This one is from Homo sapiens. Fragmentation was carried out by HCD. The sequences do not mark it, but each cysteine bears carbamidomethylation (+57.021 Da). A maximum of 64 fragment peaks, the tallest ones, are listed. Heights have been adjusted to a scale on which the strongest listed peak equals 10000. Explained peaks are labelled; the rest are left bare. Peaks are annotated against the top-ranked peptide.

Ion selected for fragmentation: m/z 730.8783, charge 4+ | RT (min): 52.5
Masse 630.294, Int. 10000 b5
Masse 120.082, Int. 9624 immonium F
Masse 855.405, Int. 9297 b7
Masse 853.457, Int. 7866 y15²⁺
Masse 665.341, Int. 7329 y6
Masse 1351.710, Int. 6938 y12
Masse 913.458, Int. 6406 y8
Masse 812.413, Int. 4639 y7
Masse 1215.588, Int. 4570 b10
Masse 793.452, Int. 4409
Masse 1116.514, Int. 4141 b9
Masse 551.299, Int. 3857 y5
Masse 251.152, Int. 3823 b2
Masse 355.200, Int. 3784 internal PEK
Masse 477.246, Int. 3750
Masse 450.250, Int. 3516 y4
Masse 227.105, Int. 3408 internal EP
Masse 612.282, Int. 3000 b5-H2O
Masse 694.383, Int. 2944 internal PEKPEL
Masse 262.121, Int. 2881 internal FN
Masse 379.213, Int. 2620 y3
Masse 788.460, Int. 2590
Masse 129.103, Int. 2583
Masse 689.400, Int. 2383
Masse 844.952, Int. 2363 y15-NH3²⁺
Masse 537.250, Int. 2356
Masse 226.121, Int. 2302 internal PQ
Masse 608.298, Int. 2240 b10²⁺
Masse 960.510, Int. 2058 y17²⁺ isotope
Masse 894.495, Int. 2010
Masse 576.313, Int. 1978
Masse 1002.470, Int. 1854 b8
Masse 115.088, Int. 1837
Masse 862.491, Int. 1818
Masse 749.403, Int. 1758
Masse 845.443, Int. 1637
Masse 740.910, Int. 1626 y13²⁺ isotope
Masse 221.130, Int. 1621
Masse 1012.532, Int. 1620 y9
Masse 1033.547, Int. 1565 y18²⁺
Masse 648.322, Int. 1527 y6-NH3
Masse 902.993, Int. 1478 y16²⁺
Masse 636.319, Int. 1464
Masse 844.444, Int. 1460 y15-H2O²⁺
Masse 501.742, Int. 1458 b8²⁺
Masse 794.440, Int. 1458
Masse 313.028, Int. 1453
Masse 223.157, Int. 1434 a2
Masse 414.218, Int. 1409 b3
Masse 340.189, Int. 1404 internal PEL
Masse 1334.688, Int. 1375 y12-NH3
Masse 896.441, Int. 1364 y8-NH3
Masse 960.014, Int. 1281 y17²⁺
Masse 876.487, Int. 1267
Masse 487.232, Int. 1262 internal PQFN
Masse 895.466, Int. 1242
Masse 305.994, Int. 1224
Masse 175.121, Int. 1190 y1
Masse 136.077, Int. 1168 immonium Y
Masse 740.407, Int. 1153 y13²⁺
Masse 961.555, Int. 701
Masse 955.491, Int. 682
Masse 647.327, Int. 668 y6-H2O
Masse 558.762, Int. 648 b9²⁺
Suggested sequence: HLYSEPQFNVPEKPELVTFNTAFGR
Certainty: very high, 99%
Mods: none; Elemental formula: C135H198N34O39; Precursor error: +9.8 ppm; Explained intensity: 77%; Bond coverage: 17 of 24; Protein: Pantetheine hydrolase VNN2 (VNN2, O95498); Organism: Homo sapiens; Neutral mass: 2919.484 Da